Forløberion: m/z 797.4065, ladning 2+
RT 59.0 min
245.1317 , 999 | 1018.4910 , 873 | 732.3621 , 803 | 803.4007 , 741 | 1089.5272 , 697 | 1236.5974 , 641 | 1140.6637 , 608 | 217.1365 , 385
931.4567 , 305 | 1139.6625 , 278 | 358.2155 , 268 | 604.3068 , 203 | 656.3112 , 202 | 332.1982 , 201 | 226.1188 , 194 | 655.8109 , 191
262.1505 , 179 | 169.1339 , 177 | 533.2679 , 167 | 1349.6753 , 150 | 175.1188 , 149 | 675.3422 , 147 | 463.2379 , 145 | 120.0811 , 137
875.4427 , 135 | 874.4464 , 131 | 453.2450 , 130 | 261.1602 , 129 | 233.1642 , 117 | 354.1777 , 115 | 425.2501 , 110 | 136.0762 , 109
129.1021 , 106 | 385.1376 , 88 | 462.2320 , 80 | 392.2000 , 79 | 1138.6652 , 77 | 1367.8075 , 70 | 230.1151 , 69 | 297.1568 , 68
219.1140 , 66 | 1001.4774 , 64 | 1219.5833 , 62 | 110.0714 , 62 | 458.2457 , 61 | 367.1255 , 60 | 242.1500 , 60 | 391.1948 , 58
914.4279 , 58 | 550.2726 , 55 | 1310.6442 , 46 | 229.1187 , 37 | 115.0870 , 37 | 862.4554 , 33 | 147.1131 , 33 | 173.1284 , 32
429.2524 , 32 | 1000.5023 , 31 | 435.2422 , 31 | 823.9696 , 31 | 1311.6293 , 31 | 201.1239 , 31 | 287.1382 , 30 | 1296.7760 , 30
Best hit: LMIFASQAGAAAAESR
Match probability: 99%
Explained intensity: 68% | From protein: NADPH-glutathione reductase (Pden_3669, A1B892) | Protein positions: 53-68 | Organism: Paracoccus denitrificans | Neutral mass: 1592.798 Da | Order not shown by the fragments: L1-M2
Peak annotations: 175.1188 (y1+) | 262.1505 (y2+) | 391.1948 (y3+) | 462.2320 (y4+) | 533.2679 (y5+) | 604.3068 (y6+) | 675.3422 (y7+) | 732.3621 (y8+) | 803.4007 (y9+) | 931.4567 (y10+) | 1018.4910 (y11+) | 1089.5272 (y12+) | 1236.5974 (y13+) | 1349.6753 (y14+) | 245.1317 (b2+) | 358.2155 (b3+) | 862.4554 (b8+) | 914.4279 (y10-NH3+) | 217.1365 (a2+) | 219.1140 (int FA) | 233.1642 (int IF-CO) | 261.1602 (int IF) | 332.1982 (int IFA) | 392.2000 (int MIF) | 463.2379 (int MIFA) | 120.0811 (immonium F)

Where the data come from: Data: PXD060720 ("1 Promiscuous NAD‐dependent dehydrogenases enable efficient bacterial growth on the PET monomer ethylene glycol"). Taxonomy: Paracoccus denitrificans SD1. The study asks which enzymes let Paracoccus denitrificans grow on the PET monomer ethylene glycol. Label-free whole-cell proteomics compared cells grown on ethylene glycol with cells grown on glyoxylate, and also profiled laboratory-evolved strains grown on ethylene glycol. Conditions of this sample: material: cells. The protease used was trypsin. Fragmentation: HCD; instrument: Orbitrap Exploris 480.